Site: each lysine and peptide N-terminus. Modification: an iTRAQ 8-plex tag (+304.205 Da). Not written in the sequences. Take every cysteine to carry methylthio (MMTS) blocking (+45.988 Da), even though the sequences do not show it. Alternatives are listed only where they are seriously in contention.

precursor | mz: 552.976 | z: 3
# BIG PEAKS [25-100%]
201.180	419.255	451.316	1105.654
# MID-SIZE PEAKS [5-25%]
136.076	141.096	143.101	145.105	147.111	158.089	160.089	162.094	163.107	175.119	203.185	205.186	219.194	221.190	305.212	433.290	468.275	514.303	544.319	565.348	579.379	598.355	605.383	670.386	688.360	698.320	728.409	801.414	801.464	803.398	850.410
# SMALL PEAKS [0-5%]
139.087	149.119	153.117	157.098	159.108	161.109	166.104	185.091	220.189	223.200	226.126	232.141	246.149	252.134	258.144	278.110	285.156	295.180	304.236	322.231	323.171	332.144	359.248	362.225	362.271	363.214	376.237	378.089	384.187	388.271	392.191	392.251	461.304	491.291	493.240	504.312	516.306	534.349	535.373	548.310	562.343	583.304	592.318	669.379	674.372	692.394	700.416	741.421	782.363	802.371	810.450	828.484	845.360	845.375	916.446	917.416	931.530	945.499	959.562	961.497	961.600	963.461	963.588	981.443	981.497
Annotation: 451.316 is y1+ +K | 419.255 is b1+ +N | 516.306 is b2+ +P | 670.386 is b4+ +PG | 741.421 is b5+ +A | 810.450 is b6-H2O+ | 136.076 is immonium Y | 305.212 is whole tag
Sequence: NPPGASTYNK (fairly confident, 90%)
Share of listed intensity explained: 17%
Protein's organism: Homo sapiens
Order taken from the database: P3-G4, S6-N9

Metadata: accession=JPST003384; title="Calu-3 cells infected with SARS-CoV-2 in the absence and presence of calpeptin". Taxonomy: Homo sapiens. The sample: strain: Calu-3; material: cells. Proteolysis was carried out with trypsin. Spectrometer: TripleTOF 5600.